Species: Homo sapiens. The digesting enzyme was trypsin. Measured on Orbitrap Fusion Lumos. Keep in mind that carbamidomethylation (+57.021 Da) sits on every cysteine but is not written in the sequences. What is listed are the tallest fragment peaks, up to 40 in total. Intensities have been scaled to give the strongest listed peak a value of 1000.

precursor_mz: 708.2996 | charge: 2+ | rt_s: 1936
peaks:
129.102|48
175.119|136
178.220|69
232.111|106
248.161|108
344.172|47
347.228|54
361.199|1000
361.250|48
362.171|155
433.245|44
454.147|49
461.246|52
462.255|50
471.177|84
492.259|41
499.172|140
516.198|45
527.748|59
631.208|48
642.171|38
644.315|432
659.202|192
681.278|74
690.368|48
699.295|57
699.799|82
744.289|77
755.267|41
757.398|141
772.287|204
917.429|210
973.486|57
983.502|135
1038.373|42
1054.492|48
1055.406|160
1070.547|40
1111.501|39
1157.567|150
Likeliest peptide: CGSGHCIPADWR
Confidence: firm, 99%
Modifications: only the fixed ones; Elemental formula: C58H86N20O18S2; Calculated mass: 1414.5870 Da; Intensity explained: 68%; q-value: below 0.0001; Source protein: Low-density lipoprotein receptor-related protein 2 (LRP2, P98164); Taxon: Homo sapiens
Peak identities:
175.119 y1
344.172 y2-NH3
361.199 y2
471.177 a5
499.172 b5
527.748 y8++
631.208 a6
644.315 y5
659.202 b6
699.295 prec-H2O++
699.799 prec-H2O++ isotope
744.289 a7
757.398 y6
772.287 b7
917.429 y7
1054.492 y8
1055.406 b10
1111.501 y9